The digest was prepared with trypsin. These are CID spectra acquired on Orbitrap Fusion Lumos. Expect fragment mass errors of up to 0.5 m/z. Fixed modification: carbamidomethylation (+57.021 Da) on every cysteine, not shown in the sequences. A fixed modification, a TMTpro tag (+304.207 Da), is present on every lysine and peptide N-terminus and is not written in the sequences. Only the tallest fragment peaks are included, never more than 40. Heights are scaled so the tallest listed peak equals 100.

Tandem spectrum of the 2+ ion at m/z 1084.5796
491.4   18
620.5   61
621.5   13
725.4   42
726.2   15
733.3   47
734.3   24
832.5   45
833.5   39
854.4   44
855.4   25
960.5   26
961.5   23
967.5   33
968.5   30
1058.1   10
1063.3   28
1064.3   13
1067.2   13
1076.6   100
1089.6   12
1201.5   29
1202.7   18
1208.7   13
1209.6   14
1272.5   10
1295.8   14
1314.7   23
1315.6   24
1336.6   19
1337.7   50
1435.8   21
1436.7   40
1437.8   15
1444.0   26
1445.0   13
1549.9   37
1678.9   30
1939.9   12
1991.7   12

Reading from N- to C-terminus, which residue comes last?
R (arginine).

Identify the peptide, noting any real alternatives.
1) GEEIVQQLIENSTTFR	0.99

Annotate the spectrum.
1076.6 prec-NH3++
620.5 b(3)
733.3 b(4)
832.5 b(5)
854.4 y(7)
725.4 y(6)
967.5 y(8)
1201.5 b(8)
1444.0 b(10)
960.5 b(6)
855.4 y(7) isotope
734.3 b(4) isotope
1315.6 b(9) isotope
1314.7 b(9)
1435.8 y(12)
1336.6 y(11)
491.4 b(2)
1202.7 b(8) isotope
726.2 y(6) isotope
621.5 b(3) isotope
1208.7 y(10)
1445.0 b(10) isotope

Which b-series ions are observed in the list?
b2, b3, b4, b5, b6, b8, b9 and b10.

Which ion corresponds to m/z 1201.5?
At m/z 1201.5: b(8), corresponding to the first 8 residues (GEEIVQQL), charge 1+.

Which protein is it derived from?
tRNA (adenine(58)-N(1))-methyltransferase non-catalytic subunit TRM6 (TRMT6, Q9UJA5), residues 121 to 136.

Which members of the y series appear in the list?
y6, y7, y8, y10, y11 and y12.